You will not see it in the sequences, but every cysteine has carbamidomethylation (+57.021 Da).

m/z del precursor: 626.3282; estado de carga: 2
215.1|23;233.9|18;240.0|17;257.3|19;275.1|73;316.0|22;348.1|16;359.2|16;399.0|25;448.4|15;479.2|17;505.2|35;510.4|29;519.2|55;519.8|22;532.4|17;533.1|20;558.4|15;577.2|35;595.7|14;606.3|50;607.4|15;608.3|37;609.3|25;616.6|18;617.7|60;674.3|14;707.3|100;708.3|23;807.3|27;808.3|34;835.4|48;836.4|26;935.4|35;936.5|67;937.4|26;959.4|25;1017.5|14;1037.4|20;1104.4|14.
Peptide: VDTTQTTTEKK, confident
Mods: none
Chemical formula: C51H90N14O22
Backbone bonds with an ion: 8 of 10
Observed mass: 1250.642 Da
Fragment matches: 215.1 [b2], 275.1 [y2], 316.0 [b3], 505.2 [y4], 510.4 [y9-H2O^2], 519.2 [y9^2], 577.2 [y10^2], 606.3 [y5], 607.4 [y5 M+1], 617.7 [parent-H2O^2], 707.3 [y6], 708.3 [y6 M+1], 835.4 [y7], 836.4 [y7 M+1], 936.5 [y8], 937.4 [y8 M+1], 959.4 [b9-H2O], 1037.4 [y9]

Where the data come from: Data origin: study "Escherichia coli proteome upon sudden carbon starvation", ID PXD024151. Sampled organism(s): Escherichia coli. Conditions of this sample: material: cells. Digested with trypsin. Data were collected with CID fragmentation on LTQ Orbitrap Elite. Fragments were measured at unit resolution, so match them within 0.5 m/z.